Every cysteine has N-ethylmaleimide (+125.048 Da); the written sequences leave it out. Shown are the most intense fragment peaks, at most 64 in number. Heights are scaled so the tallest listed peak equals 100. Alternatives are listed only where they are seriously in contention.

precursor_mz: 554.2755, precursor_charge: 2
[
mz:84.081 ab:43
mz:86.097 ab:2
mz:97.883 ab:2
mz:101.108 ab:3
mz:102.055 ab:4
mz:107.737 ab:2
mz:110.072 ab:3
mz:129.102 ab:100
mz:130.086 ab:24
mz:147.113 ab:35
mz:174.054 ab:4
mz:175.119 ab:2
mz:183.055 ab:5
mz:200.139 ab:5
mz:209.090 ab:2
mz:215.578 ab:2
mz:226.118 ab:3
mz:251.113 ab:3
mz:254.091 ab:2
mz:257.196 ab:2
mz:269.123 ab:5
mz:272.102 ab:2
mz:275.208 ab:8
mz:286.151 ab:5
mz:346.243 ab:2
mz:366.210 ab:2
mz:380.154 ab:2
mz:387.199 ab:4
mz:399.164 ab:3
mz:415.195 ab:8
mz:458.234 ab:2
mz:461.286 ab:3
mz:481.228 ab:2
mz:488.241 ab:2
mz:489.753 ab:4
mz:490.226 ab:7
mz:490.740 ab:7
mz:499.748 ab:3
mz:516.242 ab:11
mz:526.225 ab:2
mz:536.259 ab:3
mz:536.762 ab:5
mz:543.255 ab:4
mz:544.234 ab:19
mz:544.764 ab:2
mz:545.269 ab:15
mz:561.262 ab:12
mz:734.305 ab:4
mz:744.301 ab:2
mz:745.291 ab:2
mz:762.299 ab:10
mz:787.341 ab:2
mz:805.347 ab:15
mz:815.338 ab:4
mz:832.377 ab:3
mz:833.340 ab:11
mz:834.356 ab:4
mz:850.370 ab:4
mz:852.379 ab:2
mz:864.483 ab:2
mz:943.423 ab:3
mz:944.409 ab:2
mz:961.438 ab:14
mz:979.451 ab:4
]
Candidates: {"EREEW(diox)AKK": "90%"}
PTMs: dioxidation on W5; Theoretical neutral mass: 1106.5356 Da; Error: +0.7 ppm; Share of listed intensity explained: 75%; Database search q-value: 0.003; Precursor neutral mass: 1106.536 Da
Labelled peaks:
129.10 → y1-H2O
84.08 → K-NH3 immonium
147.11 → y1
130.09 → y1-NH3
544.23 → b4
545.27 → precursor-H2O++
805.35 → a6
961.44 → b7
516.24 → a4
833.34 → b6
762.30 → b5
275.21 → y2
415.20 → b3
269.12 → b2-NH3
286.15 → b2
815.34 → b6-H2O
387.20 → a3
102.06 → a1
734.31 → a5
489.75 → y7++
101.11 → K immonium
943.42 → b7-H2O
346.24 → y3
481.23 → b7++
526.23 → b4-H2O
944.41 → b7-NH3
257.20 → y2-H2O
744.30 → b5-H2O

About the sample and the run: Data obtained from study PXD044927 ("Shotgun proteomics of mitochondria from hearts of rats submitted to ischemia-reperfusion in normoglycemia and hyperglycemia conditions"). Organism: Rattus norvegicus. Recorded for this sample: material: cardiac mitochondria; treatment: ex vivo ischemia-reperfusion; medium: hyperglycemic Krebs-Henseleit buffer. Peptides were generated by digestion with trypsin. Spectrometer: Q Exactive HF.